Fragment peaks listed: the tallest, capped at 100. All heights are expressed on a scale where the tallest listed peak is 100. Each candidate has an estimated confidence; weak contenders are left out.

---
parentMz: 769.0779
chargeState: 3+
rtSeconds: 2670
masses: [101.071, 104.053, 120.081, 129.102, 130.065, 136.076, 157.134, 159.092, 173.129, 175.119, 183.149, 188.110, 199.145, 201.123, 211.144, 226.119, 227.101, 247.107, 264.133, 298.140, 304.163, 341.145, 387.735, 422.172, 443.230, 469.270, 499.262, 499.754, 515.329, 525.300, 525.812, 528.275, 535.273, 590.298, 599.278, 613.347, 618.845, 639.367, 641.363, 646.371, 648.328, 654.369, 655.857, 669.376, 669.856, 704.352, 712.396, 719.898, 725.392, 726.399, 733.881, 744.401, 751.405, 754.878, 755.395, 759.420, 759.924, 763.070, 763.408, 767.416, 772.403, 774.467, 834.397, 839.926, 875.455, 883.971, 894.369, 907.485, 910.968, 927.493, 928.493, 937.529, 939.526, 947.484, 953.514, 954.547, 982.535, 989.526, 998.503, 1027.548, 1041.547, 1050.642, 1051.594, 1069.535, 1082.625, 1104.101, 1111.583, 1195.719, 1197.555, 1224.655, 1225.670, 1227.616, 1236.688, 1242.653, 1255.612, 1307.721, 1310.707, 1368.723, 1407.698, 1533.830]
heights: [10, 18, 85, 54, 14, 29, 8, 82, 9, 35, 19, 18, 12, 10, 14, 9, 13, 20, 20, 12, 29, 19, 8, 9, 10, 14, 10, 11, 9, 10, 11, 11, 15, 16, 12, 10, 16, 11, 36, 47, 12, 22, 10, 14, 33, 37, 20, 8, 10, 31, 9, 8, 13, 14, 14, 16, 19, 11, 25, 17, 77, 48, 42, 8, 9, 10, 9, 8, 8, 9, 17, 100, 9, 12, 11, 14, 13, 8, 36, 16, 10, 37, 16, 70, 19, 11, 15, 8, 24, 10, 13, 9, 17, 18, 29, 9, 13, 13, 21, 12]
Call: REELIMPEAWLYKMNLIR (0.99)
Calculated mass: 2304.2123 Da | Error: -0.2 ppm | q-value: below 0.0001 | Organism: Akkermansia muciniphila | Residues whose order the peaks leave open: R1-L4, P7-E8, N15-I17
Marked peaks:
104.053 imm M
136.076 imm Y
159.092 imm W
175.119 y1
227.101 int PE
298.140 int PEA
387.735 y6^2
469.270 y7^2
499.754 b8^2
515.329 y4
525.812 y8^2
528.275 b4
535.273 b9^2
618.845 y9^2
641.363 b5
646.371 y5
654.369 y10^2
763.070 precursor-H2O^3
763.408 precursor-NH3^3
767.416 y12^2
772.403 b6
774.467 y6
937.529 y7
998.503 b8
1041.547 a9
1069.535 b9
1227.616 a10
1236.688 y9
1255.612 b10
1307.721 y10
1368.723 b11
1533.830 y12

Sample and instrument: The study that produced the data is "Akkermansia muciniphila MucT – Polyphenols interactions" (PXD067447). The sample was taken from Akkermansia muciniphila ATCC BAA-835. Sample details: strain: MucT (ATCC BAA-835); material: cells; medium: basal medium; treatment: vehicle control; time: 12 h. Digestion: trypsin. Mass spectrometer Orbitrap Exploris 480, fragmentation HCD.